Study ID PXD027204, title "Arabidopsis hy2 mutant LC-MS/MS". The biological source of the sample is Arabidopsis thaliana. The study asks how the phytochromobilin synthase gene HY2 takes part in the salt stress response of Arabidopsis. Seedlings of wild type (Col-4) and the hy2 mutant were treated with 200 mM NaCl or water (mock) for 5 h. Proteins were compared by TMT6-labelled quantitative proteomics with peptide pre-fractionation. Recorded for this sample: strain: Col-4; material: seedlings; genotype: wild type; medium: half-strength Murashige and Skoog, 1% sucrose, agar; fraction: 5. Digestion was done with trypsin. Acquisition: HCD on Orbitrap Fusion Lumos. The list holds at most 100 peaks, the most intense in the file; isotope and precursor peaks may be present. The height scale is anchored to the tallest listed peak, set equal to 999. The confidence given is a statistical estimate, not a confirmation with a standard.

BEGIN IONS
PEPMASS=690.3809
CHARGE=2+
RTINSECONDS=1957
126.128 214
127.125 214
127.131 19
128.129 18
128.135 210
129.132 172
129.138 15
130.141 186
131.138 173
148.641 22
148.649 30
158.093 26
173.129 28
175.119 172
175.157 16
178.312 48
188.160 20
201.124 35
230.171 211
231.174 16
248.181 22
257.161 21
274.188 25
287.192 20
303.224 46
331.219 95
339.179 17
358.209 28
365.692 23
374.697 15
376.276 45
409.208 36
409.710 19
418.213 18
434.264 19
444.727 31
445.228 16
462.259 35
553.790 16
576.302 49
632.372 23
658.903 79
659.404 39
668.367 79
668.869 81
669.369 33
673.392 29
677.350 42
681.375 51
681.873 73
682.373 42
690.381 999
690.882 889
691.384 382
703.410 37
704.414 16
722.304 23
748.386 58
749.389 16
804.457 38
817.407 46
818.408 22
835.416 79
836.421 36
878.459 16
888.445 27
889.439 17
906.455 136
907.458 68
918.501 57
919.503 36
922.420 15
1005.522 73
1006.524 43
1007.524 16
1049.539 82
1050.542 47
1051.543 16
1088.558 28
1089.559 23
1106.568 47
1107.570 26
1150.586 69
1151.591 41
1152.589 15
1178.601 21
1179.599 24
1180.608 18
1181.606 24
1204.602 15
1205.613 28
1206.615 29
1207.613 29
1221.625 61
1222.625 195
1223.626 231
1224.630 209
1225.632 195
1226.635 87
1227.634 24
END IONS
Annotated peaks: 175.119 [y(1)], 274.188 [y(2)], 632.372 [y(6)], 703.410 [y(7)], 804.457 [y(8)], 918.501 [y(9)], 1049.539 [y(10)], 331.219 [b(1)], 462.259 [b(2)], 576.302 [b(3)], 677.350 [b(4)], 748.386 [b(5)], 835.416 [b(6)], 906.455 [b(7)], 1005.522 [b(8)], 1106.568 [b(9)], 158.093 [y(1)-NH3], 257.161 [y(2)-NH3], 358.209 [y(3)-NH3], 817.407 [b(6)-H2O], 888.445 [b(7)-H2O], 1088.558 [b(9)-H2O], 303.224 [a(1)], 434.264 [a(2)], 878.459 [a(7)], 681.375 [p-H2O²⁺], 681.873 [p-NH3²⁺], 690.381 [p²⁺], 173.129 [internal-VT-CO], 201.124 [internal-VT], 230.171 [cleaved tag], 126.128 [reporter ion], 127.125 [reporter ion], 127.131 [reporter ion], 128.129 [reporter ion], 128.135 [reporter ion], 129.132 [reporter ion], 129.138 [reporter ion], 130.141 [reporter ion], 131.138 [reporter ion], 231.174 [cleaved tag isotope], 682.373 [p-NH3²⁺ isotope], 690.882 [p²⁺ isotope], 691.384 [p²⁺ 2nd isotope], 704.414 [y(7) isotope], 749.389 [b(5) isotope], 818.408 [b(6)-H2O isotope], 836.421 [b(6) isotope], 907.458 [b(7) isotope], 919.503 [y(9) isotope], 1006.524 [b(8) isotope], 1007.524 [b(8) 2nd isotope], 1050.542 [y(10) isotope], 1051.543 [y(10) 2nd isotope], 1089.559 [b(9)-H2O isotope], 1107.570 [b(9) isotope]
Top hit: [TMT6plex]-TMNTASAVTVR
P(correct): 99%
PTMs: a TMT 6/10/11-plex tag on the N-terminus
Chemical formula: C54[13C]4H103N16[15N]O19S
Calculated mass: 1378.7441 Da
Precursor error: +2.3 ppm
Bonds covered: 10 of 10
Neutral mass: 1378.747 Da
Specificity: one end was not made by the enzyme
Residues the ladder does not order: none